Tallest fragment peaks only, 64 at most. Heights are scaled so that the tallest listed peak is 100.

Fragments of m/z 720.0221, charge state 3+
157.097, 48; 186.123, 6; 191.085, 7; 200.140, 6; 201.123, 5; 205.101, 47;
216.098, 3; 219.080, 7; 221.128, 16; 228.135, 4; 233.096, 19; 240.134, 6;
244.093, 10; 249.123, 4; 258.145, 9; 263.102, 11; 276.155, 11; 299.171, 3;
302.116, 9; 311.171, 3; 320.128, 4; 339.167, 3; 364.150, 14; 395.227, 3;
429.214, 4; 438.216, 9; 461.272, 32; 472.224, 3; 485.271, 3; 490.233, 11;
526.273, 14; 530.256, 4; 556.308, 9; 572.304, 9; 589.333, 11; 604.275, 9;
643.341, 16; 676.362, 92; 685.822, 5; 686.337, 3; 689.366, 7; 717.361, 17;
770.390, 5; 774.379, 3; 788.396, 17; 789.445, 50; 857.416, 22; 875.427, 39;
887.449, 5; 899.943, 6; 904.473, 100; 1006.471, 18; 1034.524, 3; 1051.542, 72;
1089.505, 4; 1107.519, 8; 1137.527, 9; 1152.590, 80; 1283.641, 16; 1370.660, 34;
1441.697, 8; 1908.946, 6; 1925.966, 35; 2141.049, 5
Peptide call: TMKENLASMTFDLSQGKEK (99%)
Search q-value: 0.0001; Taxon: Nitrososphaera viennensis
Interpreted peaks:
186.123: internal-GK
191.085: internal-SM-CO
200.140: internal-NL-CO
201.123: internal-LS
205.101: a2+
216.098: internal-SQ
219.080: internal-SM
221.128: internal-TF-CO
228.135: internal-NL
233.096: b2+
244.093: internal-EN
249.123: internal-TF
258.145: y2-H2O+
263.102: internal-FD
276.155: y2+
299.171: internal-NLA
302.116: internal-SMT-H2O
320.128: internal-SMT
364.150: internal-TFD
395.227: y7++
429.214: b8-H2O++
438.216: b8++
461.272: y4+
472.224: b4-H2O+
485.271: internal-KENL
490.233: b4+
526.273: y9++
572.304: y5-NH3+
589.333: y5+
604.275: b5+
676.362: y6+
686.337: y18+++
689.366: a6+
717.361: b6+
770.390: b7-H2O+
788.396: b7+
789.445: y7+
857.416: b8-H2O+
875.427: b8+
887.449: y8-NH3+
904.473: y8+
1006.471: b9+
1034.524: y9-NH3+
1051.542: y9+
1089.505: b10-H2O+
1107.519: b10+
1152.590: y10+
1283.641: y11+
1370.660: y12+
1441.697: y13+
1908.946: y17-NH3+
1925.966: y17+

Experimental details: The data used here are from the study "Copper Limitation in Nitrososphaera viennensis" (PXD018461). The analysed material came from Nitrososphaera viennensis EN76. Conditions of this sample: strain: EN76; material: cells; treatment: copper limitation (TETA chelator); time: 13 days; extract: TRIzol protein extract. For digestion, trypsin was used. MS/MS acquired on Q Exactive Plus. Multiply charged fragments may be listed at their singly charged m/z, since the data were charge-deconvoluted.